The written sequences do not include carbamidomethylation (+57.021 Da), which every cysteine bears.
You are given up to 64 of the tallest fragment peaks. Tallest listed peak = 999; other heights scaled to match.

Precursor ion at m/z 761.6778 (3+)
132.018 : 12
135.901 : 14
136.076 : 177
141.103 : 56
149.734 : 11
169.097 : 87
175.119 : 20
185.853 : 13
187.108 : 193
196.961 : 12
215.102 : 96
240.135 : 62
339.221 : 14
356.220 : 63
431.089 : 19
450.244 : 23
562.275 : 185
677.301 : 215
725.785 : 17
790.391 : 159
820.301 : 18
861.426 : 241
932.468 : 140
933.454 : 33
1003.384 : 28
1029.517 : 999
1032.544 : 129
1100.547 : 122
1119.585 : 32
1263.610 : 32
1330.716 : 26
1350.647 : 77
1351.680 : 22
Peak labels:
136.076 → Imm-Y
141.103 → int AP-CO
169.097 → int AP
175.119 → y(1)
187.108 → a(2)
215.102 → b(2)
240.135 → int APA
562.275 → y(4)
677.301 → y(5)
790.391 → y(6)
820.301 → b(7)
861.426 → y(7)
932.468 → y(8)
1003.384 → b(9)-NH3
1029.517 → y(9)
1100.547 → y(10)
1263.610 → y(11)
1350.647 → y(12)
Possible peptides:
- DVMDMNNLSYAPAALDMQQR, confident, 99%
Modified residues: none; Molecular formula: C94H151N27O33S3; Theoretical neutral mass: 2282.0130 Da; Error: -0.6 ppm; Backbone bonds with an ion: 12 of 19; Protein: Uncharacterized protein LOC113494601 isoform X1 (LOC113494601, A0A7E5VKL8); Organism: Trichoplusia ni; Precursor neutral mass: 2282.012 Da

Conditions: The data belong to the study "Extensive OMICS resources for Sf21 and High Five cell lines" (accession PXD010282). Organisms in this study: Spodoptera frugiperda and Trichoplusia ni. Conditions of this sample: strain: High Five; material: cells; extract: tryptic peptides, high pH reversed-phase prefractionated; method: MaxQuant Andromeda peak list, HCD FTMS. Protease: trypsin. The software merged each recognised isotope cluster into one peak at charge 1.